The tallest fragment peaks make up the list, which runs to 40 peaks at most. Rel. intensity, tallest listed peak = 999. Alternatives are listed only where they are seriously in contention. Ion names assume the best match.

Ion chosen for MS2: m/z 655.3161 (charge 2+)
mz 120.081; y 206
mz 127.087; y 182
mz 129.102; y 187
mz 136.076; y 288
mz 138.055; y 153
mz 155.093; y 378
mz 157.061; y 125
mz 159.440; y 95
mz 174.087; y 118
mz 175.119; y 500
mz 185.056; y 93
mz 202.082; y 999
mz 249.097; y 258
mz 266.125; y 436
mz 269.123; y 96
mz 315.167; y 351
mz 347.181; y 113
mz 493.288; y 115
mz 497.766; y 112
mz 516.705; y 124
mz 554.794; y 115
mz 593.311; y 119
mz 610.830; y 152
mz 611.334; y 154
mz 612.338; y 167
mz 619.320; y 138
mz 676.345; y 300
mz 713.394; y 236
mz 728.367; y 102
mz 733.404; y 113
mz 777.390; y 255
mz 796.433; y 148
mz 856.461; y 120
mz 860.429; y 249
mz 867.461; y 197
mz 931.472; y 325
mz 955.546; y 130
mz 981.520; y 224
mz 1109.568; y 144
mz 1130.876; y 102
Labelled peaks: [(175.119, "y1"), (619.320, "y5"), (676.345, "y6"), (777.390, "y7"), (202.082, "b2"), (315.167, "b3"), (713.394, "y7-CH4SO"), (860.429, "y8-CH4SO"), (931.472, "y9-CH4SO"), (185.056, "b2-NH3"), (174.087, "a2")]
Assignment: SNIAM(+15.99)TGPIM(+15.99)SR
Confidence in the match: 99%
Elemental formula: C52H92N16O19S2; Precursor mass error: +0.8 ppm; Share of listed intensity explained: 42%; Measured neutral mass: 1308.618 Da

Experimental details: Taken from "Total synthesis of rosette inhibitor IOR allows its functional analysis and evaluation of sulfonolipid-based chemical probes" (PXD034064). Proteins were digested with trypsin.